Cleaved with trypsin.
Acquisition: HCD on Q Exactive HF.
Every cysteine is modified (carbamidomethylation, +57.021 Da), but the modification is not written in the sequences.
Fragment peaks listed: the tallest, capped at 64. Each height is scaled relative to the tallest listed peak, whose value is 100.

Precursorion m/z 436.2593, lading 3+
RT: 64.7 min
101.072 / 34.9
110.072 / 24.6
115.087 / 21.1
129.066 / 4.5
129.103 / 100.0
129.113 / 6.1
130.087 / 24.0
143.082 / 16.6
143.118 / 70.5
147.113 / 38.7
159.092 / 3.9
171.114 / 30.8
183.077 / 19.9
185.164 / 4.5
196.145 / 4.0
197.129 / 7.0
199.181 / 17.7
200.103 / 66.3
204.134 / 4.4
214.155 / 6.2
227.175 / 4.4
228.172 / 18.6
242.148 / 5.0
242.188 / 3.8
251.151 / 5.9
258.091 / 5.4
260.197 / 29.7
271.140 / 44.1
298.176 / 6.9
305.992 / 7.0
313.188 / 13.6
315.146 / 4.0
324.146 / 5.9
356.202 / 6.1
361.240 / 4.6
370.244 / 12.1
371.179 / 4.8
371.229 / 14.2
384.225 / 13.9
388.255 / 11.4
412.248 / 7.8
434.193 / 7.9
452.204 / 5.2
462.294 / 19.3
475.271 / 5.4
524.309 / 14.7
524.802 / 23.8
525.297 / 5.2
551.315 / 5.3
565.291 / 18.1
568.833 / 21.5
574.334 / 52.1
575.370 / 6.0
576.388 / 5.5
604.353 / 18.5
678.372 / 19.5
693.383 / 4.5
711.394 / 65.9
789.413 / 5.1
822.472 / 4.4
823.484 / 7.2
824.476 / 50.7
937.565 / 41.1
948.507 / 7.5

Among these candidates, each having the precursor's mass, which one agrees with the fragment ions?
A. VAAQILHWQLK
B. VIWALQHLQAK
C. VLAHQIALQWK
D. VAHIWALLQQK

Answer: A
b and y ions with a match: 12 for A, 2 for B, 3 for C and 5 for D.

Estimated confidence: confident, 99%
Fragment annotation: Imm-Q = 101.072, Imm-H = 110.072, int. AA-CO = 115.087, y1-H2O = 129.103, y1-NH3 = 130.087, int. AA = 143.082, a2 = 143.118, y1 = 147.113, Imm-W = 159.092, b2 = 171.114, int. IL-CO = 199.181, int. AQ = 200.103, a3 = 214.155, int. IL = 227.175, b3 = 242.148, y2-H2O = 242.188, int. LH = 251.151, y2 = 260.197, int. AAQ = 271.140, int. AQI = 313.188, int. WQ = 315.146, int. HW = 324.146, y5 2+ = 356.202, y3-H2O = 370.244, y3-NH3 = 371.229, int. AAQI = 384.225, y3 = 388.255, int. HWQ = 452.204, y8-NH3 2+ = 524.802, int. LHWQ = 565.291, y9 2+ = 568.833, y4 = 574.334, y10 2+ = 604.353, y5 = 711.394, y6 = 824.476, y7 = 937.565